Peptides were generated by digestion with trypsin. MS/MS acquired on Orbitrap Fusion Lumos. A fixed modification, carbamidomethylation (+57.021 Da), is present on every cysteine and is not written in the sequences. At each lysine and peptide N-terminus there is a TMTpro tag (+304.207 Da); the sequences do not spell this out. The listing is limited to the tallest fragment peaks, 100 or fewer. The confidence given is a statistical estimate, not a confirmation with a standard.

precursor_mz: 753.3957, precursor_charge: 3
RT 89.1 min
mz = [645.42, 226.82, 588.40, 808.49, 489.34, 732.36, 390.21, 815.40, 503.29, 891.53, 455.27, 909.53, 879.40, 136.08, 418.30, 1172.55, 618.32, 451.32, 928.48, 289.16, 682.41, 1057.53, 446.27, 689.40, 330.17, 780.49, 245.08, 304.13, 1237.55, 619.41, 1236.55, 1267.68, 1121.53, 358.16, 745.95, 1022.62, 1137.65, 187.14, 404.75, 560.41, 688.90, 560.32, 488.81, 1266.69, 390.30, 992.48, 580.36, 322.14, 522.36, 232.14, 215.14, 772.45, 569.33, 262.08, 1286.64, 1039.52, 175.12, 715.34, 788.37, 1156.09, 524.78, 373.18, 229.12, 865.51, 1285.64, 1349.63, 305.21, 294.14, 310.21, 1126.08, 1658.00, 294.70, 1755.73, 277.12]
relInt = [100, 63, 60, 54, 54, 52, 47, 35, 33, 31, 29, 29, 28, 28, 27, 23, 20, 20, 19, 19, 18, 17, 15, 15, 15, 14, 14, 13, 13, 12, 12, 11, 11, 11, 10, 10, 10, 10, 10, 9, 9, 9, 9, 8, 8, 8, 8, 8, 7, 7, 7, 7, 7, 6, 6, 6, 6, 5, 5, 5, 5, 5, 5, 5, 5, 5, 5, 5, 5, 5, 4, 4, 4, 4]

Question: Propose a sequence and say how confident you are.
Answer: LAVGYTLDELM(+15.99)NDITGGR (very strong)

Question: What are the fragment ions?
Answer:
Imm-Y	136.08
y1	175.12
internal-TL-CO	187.14
internal-TL	215.14
internal-LD	229.12
y2	232.14
internal-DE	245.08
internal-M(+15.99)N	262.08
y3	289.16
internal-GYT-H2O	304.13
whole tag	305.21
internal-GYT	322.14
internal-TLD	330.17
internal-LDE	358.16
y4-NH3	373.18
y4	390.21
a1	390.30
b1	418.30
b2	489.34
y5	503.29
a3	560.41
b3	588.40
y6	618.32
b4	645.42
y7-NH3	715.34
y7	732.36
a5	780.49
b5	808.49
y8-CH4SO	815.40
y8	879.40
b6-H2O	891.53
b6	909.53
y9-CH4SO	928.48
y9	992.48
b7	1022.62
y10-CH4SO	1057.53
y10	1121.53
b8	1137.65
y11-CH4SO	1172.55
y11	1236.55
y11 isotope	1237.55
b9	1266.69
y12-CH4SO	1285.64
y12-CH4SO isotope	1286.64
y12	1349.63

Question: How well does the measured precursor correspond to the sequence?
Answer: By calculation the m/z is 753.3934, which means an error of +3.0 ppm.

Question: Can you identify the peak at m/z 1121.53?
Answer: The peak at m/z 1121.53 belongs to y10, i.e. the last 10 residues (ELMNDITGGR), charge 1+.

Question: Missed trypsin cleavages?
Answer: No missed sites.

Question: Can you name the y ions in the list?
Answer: y1, y2, y3, y4, y5, y6, y7, y8, y9, y10, y11 and y12.